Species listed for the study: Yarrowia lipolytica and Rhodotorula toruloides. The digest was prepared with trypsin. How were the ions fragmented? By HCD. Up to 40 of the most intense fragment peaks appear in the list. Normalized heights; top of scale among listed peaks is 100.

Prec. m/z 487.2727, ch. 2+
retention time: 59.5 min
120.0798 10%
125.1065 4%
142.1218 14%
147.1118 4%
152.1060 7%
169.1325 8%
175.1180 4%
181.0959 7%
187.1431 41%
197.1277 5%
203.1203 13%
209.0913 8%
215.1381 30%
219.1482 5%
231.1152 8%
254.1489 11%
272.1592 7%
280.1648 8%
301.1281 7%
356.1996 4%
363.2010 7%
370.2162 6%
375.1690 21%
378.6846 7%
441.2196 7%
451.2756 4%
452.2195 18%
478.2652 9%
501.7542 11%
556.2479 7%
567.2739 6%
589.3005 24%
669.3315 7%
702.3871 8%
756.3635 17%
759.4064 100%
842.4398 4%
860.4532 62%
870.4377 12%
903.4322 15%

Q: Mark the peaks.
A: y1 at 147.1118 | a2 at 187.1431 | b2-H2O at 197.1277 | b2 at 215.1381 | b3-H2O at 254.1489 | b3 at 272.1592 | y2 at 375.1690 | p-H2O++ at 478.2652 | y4 at 589.3005 | y5 at 702.3871 | y6 at 759.4064 | y7-H2O at 842.4398 | y7 at 860.4532

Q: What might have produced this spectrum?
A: LTGITLC(nem)K, very high, 99%
Looks chimeric with: EPVMVFSLDHER [z=3] - y1 at 175.1180 | y3 at 441.2196 | y4 at 556.2479 | y5 at 669.3315 | y6 at 756.3635 | y7 at 903.4322